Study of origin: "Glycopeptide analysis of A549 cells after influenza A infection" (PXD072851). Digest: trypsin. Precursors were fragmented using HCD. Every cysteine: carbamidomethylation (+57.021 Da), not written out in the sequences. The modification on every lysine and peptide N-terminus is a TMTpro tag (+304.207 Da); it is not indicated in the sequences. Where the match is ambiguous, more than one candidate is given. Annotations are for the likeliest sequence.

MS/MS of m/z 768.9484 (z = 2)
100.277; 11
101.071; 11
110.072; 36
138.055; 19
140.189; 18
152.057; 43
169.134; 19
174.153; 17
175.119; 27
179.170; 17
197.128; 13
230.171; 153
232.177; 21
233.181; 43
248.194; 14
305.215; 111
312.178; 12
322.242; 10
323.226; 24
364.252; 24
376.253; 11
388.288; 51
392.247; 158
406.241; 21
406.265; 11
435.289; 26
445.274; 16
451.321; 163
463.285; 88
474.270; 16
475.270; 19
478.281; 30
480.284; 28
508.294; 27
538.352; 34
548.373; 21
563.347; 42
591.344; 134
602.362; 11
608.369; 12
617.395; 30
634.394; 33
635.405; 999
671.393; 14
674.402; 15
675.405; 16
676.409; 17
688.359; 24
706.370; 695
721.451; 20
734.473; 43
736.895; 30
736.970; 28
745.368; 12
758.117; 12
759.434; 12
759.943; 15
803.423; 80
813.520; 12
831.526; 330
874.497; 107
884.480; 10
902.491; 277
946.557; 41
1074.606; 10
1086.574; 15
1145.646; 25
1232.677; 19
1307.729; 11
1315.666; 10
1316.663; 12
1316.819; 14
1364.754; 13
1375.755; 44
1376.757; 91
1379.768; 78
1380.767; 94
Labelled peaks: 451.321 y1, 538.352 y2, 635.405 y3, 734.473 y4, 831.526 y5, 946.557 y6, 1074.606 y7, 1145.646 y8, 392.247 b1, 463.285 b2, 591.344 b3, 706.370 b4, 803.423 b5, 902.491 b6, 1086.574 b8, 617.395 y3-H2O, 813.520 y5-H2O, 445.274 b2-H2O, 688.359 b4-H2O, 884.480 b6-H2O, 364.252 a1, 435.289 a2, 563.347 a3, 874.497 a6, 759.943 prec-H2O^2, 169.134 PV-CO internal, 197.128 PV internal, 101.071 imm(Q), 305.215 whole tag
Likeliest peptide: SAQDPVPSK
Confidence: 99%
Mods: only the fixed ones
Monoisotopic mass: 1535.8805 Da
Matched intensity: 73%
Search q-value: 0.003
Species: Homo sapiens
Termini: one end was not made by the enzyme
Residues whose order the peaks leave open: none